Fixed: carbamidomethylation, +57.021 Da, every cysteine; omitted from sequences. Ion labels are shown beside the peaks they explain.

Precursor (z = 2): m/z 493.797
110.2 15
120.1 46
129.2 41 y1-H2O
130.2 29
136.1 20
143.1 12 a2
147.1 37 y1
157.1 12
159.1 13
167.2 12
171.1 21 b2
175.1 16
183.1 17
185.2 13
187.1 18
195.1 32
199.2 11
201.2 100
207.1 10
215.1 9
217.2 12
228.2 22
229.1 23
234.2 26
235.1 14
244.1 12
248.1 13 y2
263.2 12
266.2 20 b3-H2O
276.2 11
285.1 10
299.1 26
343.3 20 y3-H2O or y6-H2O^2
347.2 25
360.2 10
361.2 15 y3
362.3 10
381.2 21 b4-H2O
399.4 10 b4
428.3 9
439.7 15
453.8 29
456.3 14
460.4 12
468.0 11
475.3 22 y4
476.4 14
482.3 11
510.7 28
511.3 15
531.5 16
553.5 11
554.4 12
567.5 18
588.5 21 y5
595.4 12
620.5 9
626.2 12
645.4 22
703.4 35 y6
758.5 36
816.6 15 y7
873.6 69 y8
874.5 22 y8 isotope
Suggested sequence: IGIDLNITK, almost certain, 99%
PTMs: none
Formula: C44H79N11O14
Bonds covered: 8 of 8
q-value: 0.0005
Precursor neutral mass: 985.579 Da
Order not fixed by the main ion series: none

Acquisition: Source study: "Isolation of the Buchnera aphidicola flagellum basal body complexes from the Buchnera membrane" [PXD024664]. Sample species: Buchnera aphidicola str. APS (Acyrthosiphon pisum). Tests a procedure to isolate flagellum basal body complexes from the membrane of the aphid endosymbiont Buchnera aphidicola. Samples were taken at five successive purification steps (lysate, pH 10, first spin, third spin, final pellet) and analysed by proteomics to follow the enrichment of flagellum-related proteins. Conditions of this sample: strain: APS (symbiont of Acyrthosiphon pisum); material: Buchnera cells isolated from pea aphids; host: Acyrthosiphon pisum line LSR1, 4th instar. Proteins were subjected to digestion with trypsin. Measurements were performed with Orbitrap Fusion as the instrument. MS2 resolution: low (0.5 m/z tolerance).